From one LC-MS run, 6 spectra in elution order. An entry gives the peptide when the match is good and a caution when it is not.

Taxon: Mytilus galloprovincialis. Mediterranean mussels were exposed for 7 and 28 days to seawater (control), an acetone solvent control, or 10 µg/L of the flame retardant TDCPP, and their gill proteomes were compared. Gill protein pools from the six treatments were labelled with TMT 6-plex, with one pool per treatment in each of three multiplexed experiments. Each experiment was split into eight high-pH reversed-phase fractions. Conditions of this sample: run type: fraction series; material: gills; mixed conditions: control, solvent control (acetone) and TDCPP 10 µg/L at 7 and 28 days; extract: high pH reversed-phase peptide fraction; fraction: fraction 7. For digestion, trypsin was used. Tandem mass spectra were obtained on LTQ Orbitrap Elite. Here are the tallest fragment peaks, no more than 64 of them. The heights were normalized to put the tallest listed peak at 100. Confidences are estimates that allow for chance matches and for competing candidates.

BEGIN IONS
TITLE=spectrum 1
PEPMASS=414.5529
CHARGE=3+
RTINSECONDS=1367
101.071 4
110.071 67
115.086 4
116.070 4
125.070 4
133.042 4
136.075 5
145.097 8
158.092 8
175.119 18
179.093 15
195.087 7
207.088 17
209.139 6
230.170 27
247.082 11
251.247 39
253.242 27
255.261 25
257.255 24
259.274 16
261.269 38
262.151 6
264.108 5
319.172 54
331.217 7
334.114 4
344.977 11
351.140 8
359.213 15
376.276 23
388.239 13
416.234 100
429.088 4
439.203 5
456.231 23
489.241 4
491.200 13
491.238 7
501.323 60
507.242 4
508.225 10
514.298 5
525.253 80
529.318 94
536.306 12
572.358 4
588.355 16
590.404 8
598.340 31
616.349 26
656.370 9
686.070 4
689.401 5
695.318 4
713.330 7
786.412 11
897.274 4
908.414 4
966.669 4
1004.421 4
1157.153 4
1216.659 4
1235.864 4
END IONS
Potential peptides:
  (+229.16)-EGLSTS(-18.01)HGSR, probability 0.90
Mods: a TMT 6/10/11-plex tag on the N-terminus and dehydration on S6; Monoisotopic mass: 1240.6363 Da; Precursor mass error: +0.5 ppm; Matched intensity: 67%; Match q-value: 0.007; Precursor neutral mass: 1240.637 Da; Stretches of unproven order: none
Fragment annotation: 175.119: y1 | 262.151: y2 | 319.172: y3 | 456.231: y4 | 525.253: y5 | 713.330: y7 | 359.213: b1 | 416.234: b2 | 529.318: b3 | 616.349: b4 | 786.412: b6 | 158.092: y1-NH3 | 439.203: y4-NH3 | 507.242: y5-H2O | 508.225: y5-NH3 | 695.318: y7-H2O | 598.340: b4-H2O | 331.217: a1 | 388.239: a2 | 501.323: a3 | 588.355: a4 | 179.093: internal S(-18.01)H-CO | 195.087: internal HG | 207.088: internal S(-18.01)H | 264.108: internal S(-18.01)HG | 351.140: internal S(-18.01)HGS | 110.071: imm(H) | 230.170: whole tag

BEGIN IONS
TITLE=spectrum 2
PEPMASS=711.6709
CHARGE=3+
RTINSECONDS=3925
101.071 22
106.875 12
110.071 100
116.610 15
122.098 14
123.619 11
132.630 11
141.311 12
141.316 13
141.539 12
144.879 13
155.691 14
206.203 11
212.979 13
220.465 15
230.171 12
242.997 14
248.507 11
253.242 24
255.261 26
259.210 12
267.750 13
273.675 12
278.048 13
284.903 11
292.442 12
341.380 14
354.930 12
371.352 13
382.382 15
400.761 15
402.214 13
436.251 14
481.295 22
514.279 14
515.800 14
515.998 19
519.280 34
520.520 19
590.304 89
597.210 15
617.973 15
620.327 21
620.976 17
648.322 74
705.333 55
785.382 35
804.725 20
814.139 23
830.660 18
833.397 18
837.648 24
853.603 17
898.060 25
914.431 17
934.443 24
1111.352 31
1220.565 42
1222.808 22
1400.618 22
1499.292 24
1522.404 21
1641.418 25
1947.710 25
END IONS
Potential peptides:
  (+229.16)-MASEHQTGQTQN(+0.98)GNPFR, probability 0.99
Mods: a TMT 6/10/11-plex tag on the N-terminus and deamidation on N12; Monoisotopic mass: 2131.9908 Da; Precursor mass error: +0.0 ppm; Matched intensity: 39%; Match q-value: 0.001; Precursor neutral mass: 2131.991 Da; Stretches of unproven order: M1-S3, T7-Q9, G13-R17
Fragment annotation: 590.304: y5 | 705.333: y6 | 833.397: y7 | 934.443: y8 | 1220.565: y11 | 519.280: b3 | 648.322: b4 | 785.382: b5 | 402.214: y3-NH3 | 620.327: a4 | 101.071: imm(Q) | 110.071: imm(H) | 230.171: whole tag

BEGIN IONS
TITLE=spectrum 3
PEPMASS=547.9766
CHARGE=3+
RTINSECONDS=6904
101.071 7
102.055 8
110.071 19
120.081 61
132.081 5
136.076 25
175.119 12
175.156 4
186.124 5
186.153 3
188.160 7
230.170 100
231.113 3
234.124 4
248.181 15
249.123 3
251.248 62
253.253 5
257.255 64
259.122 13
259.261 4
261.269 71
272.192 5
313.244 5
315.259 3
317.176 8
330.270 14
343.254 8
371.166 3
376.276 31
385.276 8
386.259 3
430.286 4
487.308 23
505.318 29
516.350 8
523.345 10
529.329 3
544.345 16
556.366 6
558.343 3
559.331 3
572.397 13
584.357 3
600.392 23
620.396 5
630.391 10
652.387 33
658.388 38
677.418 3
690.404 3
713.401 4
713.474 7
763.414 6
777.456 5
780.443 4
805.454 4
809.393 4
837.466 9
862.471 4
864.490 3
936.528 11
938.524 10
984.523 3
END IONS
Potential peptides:
  K(+229.16)WNFGQFEK(+229.16), probability 0.95
Mods: a TMT 6/10/11-plex tag on K1 and a TMT 6/10/11-plex tag on K9; Monoisotopic mass: 1640.9081 Da; Precursor mass error: -0.1 ppm; Matched intensity: 46%; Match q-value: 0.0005; Precursor neutral mass: 1640.908 Da; Stretches of unproven order: K1-W2
Fragment annotation: 376.276: y1 | 505.318: y2 | 652.387: y3 | 780.443: y4 | 837.466: y5 | 544.345: b2 | 658.388: b3 | 805.454: b4 | 862.471: b5 | 487.308: y2-H2O | 763.414: y4-NH3 | 330.270: a1 | 516.350: a2 | 630.391: a3 | 777.456: a4 | 101.071: imm(Q) | 102.055: imm(E) | 120.081: imm(F) | 230.170: whole tag

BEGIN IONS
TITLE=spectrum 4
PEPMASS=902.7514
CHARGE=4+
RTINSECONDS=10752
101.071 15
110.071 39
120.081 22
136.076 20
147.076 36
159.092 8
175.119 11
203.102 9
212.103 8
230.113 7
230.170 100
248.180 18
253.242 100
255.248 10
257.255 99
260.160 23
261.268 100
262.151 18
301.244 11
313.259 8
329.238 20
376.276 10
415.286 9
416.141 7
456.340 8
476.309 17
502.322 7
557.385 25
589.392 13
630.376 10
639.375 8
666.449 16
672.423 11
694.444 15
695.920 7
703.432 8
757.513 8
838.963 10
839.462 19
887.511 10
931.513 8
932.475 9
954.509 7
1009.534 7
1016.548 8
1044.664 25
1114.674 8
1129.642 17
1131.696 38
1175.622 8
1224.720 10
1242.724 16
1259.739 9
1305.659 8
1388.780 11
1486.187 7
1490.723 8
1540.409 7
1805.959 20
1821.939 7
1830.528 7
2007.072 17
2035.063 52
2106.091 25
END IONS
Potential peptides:
  (+229.16)-VFINGK(+229.16)C(+57.02)IGGGDETQALEQSGK(+229.16)LSGLLQ selected as M+1, probability 0.99
Mods: a TMT 6/10/11-plex tag on the N-terminus, a TMT 6/10/11-plex tag on K6, carbamidomethylation on C7 and a TMT 6/10/11-plex tag on K22; Monoisotopic mass: 3605.9696 Da; Matched intensity: 44%; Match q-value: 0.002; Precursor neutral mass: 3606.976 Da (M+1 peak); Stretches of unproven order: G5-C7, G9-D12, T14-Q15, G21-K22, L23-L26
Fragment annotation: 147.076: y1 | 260.160: y2 | 630.376: y6 | 1044.664: y8 | 1131.696: y9 | 1259.739: y10 | 1388.780: y11 | 329.238: b1 | 476.309: b2 | 589.392: b3 | 703.432: b4 | 639.375: b7^2+ | 695.920: b8^2+ | 838.963: b12^2+ | 1805.959: b13 | 2035.063: b15 | 2106.091: b16 | 1114.674: y9-NH3 | 1242.724: y10-NH3 | 1009.534: b15-NH3^2+ | 301.244: a1 | 2007.072: a15 | 101.071: imm(Q) | 120.081: imm(F) | 230.170: whole tag | 839.462: b12^2+ iso1

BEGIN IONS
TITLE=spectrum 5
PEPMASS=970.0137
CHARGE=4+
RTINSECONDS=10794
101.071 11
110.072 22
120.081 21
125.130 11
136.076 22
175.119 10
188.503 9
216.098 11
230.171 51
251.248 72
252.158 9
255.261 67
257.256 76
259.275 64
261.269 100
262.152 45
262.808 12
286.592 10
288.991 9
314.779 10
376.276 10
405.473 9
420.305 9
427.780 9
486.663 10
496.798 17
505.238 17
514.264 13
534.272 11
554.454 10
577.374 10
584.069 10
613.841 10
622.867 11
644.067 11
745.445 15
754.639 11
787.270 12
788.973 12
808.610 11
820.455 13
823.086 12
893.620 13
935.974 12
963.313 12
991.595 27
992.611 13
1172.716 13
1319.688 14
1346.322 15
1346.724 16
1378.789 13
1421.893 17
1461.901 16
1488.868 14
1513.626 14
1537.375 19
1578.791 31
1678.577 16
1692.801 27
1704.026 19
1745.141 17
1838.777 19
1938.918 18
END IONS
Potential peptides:
  (+229.16)-K(+229.16)FQEVIGIDYSQAFVDAC(+57.02)QQLK(+229.16)DQDSR selected as M+1, probability 0.80
Precursor neutral mass: 3876.026 Da (M+1 peak)
Fragment annotation: 175.119: y1 | 262.152: y2 | 505.238: y4 | 1346.724: y9 | 1692.801: y12 | 1938.918: y14 | 991.595: b4 | 1488.868: b9 | 101.071: imm(Q) | 120.081: imm(F) | 136.076: imm(Y) | 230.171: whole tag

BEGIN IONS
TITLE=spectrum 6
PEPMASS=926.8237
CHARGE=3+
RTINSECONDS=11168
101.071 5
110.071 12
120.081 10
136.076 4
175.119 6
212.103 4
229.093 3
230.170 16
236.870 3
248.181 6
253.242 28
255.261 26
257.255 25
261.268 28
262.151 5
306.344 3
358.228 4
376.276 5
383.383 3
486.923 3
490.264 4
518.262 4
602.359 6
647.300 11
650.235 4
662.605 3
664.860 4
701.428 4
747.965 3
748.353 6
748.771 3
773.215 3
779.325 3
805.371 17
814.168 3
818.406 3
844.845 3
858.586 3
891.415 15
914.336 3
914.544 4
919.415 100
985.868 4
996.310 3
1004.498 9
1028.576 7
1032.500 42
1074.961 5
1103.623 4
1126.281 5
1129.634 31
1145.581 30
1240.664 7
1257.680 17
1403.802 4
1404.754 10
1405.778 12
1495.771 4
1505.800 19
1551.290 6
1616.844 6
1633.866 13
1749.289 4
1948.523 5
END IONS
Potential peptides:
  (+229.16)-QC(+57.02)ETGNILQTFQTNNVVQLVSR, probability 0.90
Mods: a TMT 6/10/11-plex tag on the N-terminus and carbamidomethylation on C2; Monoisotopic mass: 2777.4333 Da; Precursor mass error: +5.7 ppm; Matched intensity: 63%; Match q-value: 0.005; Precursor neutral mass: 2777.449 Da; Stretches of unproven order: N15-V16, Q18-V20
Fragment annotation: 175.119: y1 | 262.151: y2 | 602.359: y5 | 701.428: y6 | 914.544: y8 | 1028.576: y9 | 1129.634: y10 | 1257.680: y11 | 1404.754: y12 | 1505.800: y13 | 1633.866: y14 | 358.228: b1 | 518.262: b2 | 647.300: b3 | 748.353: b4 | 805.371: b5 | 919.415: b6 | 1032.500: b7 | 1145.581: b8 | 1240.664: y11-NH3 | 1616.844: y14-NH3 | 490.264: a2 | 891.415: a6 | 1004.498: a7 | 229.093: internal NN | 101.071: imm(Q) | 120.081: imm(F) | 230.170: whole tag